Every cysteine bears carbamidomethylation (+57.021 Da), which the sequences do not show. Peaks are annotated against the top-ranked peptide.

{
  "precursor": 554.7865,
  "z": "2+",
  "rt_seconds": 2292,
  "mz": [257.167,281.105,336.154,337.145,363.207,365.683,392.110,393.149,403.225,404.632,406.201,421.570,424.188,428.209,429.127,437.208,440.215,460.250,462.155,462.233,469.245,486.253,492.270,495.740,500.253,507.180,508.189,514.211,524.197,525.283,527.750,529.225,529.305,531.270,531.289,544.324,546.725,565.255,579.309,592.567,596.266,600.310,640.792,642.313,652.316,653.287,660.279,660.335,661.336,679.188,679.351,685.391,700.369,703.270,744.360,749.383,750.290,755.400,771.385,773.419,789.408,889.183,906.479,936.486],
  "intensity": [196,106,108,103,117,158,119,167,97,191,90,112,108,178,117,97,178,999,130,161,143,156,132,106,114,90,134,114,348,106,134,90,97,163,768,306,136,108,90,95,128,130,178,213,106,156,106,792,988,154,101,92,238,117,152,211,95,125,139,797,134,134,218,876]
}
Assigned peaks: 336.154 [b3]; 403.225 [y3]; 406.201 [internal YLE]; 460.250 [y4]; 495.740 [y9-17^2]; 531.289 [y5]; 642.313 [y6-18]; 660.335 [y6]; 755.400 [y7-18]; 773.419 [y7]; 936.486 [y8]
Proposed sequence: TAYLEAGIDR [99%]
Error: +2.2 ppm
Intensity explained: 37%
Cleavages seen: 6 of 9
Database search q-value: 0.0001
Measured neutral mass: 1107.558 Da
Order not shown by the fragments: T1-A2, I8-R10

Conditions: The sample under study is from Flavobacterium johnsoniae. Sample details: medium: CYE medium. Proteins were cut into peptides with trypsin. Mass spectrometer: timsTOF Pro.